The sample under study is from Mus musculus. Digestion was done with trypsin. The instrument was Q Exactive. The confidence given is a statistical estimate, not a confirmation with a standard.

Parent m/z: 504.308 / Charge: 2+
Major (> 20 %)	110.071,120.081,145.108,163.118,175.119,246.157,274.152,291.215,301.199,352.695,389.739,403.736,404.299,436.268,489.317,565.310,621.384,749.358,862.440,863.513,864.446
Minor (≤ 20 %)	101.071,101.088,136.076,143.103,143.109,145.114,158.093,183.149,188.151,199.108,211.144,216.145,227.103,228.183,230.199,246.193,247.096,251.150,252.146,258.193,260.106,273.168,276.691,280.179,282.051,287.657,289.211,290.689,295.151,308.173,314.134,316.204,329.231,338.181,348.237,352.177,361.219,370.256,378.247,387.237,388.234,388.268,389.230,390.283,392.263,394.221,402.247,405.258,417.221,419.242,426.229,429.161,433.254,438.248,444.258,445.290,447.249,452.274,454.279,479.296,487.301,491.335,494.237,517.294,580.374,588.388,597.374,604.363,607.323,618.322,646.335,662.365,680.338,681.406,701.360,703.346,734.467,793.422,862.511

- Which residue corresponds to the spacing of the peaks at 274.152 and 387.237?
  Peak-to-peak difference 113.085; matches leucine or isoleucine (L/I), residue mass 113.084.

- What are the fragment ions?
  175.119 y1, 621.384 y5, 734.467 y6, 274.152 b1, 387.237 b2, 597.374 b4, 158.093 y1-NH3, 295.151 y2-NH3, 394.221 y3-NH3, 604.363 y5-NH3, 246.157 a1, 110.071 imm H, 145.108 tag ion

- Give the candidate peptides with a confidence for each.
  (+144.10)-EIPIVHR
Confidence: fairly high, 95%

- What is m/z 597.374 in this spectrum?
  You are looking at b4 at m/z 597.374, which corresponds to the first 4 residues (EIPI), charge 1+.